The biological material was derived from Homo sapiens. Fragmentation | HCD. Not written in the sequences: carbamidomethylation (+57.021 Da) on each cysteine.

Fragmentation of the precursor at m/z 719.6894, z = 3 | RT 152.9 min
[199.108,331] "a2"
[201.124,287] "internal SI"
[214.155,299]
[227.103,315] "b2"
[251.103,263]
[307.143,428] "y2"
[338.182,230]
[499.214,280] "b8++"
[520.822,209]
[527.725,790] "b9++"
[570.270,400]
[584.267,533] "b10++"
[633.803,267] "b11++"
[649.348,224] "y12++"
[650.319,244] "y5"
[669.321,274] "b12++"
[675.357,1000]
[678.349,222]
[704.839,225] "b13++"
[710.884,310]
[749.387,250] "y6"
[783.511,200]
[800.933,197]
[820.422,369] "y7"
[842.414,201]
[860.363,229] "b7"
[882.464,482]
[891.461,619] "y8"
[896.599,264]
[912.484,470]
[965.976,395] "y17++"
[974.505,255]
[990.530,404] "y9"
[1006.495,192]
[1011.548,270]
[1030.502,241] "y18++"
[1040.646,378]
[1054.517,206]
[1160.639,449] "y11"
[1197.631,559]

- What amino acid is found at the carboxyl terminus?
  K, that is, lysine.

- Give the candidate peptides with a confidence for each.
  PECCSILHGLVAAVETLCK (0.99)

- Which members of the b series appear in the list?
  b2, b7, b8, b9, b10, b11, b12 and b13.

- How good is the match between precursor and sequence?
  Compared with the calculated m/z (719.6882), the error amounts to +1.6 ppm.